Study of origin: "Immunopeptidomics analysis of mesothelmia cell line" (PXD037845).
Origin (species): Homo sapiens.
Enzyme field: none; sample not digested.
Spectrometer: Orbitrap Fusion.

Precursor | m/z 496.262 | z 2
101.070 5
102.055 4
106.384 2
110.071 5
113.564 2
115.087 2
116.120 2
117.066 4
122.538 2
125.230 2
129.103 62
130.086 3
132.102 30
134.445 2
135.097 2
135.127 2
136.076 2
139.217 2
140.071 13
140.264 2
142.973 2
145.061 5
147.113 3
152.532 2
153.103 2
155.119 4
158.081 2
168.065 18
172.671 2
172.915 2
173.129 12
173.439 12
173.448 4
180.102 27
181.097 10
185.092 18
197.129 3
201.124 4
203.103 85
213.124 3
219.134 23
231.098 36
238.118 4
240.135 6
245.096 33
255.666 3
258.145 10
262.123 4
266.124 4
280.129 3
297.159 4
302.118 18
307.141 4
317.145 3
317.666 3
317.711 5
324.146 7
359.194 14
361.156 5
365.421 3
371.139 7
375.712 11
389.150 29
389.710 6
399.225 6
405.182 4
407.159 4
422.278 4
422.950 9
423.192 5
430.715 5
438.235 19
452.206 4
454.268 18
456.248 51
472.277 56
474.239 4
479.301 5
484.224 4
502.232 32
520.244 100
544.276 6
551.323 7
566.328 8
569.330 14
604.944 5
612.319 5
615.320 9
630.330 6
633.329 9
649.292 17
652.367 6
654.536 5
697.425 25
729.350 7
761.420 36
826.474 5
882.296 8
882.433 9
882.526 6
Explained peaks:
* 132.102 = y1
* 219.134 = y2
* 423.192 = y4
* 520.244 = y5
* 633.329 = y6
* 761.420 = y7
* 231.098 = b2
* 359.194 = b3
* 472.277 = b4
* 569.330 = b5
* 430.715 = b8++
* 201.124 = y2-H2O
* 258.145 = y3-H2O
* 405.182 = y4-H2O
* 456.248 = y5-CH4SO
* 502.232 = y5-H2O
* 615.320 = y6-H2O
* 697.425 = y7-CH4SO
* 826.474 = y8-CH4SO
* 454.268 = b4-H2O
* 551.323 = b5-H2O
* 652.367 = b6-CH4SO
* 203.103 = a2
* 117.066 = internal GS-CO
* 145.061 = internal GS
* 245.096 = internal PM[Oxidation]
* 302.118 = internal PM[Oxidation]G
* 389.150 = internal PM[Oxidation]GS
* 102.055 = imm E
Likeliest peptide: TEKLPM[Oxidation]GSI
Estimated probability: 99%
Other possibilities: none close
Modifications: oxidation on M6 | Formula: C42H74N10O15S | Share of listed intensity explained: 59% | Backbone bonds with an ion: 6 of 8 | Species: Homo sapiens | Observed mass: 990.509 Da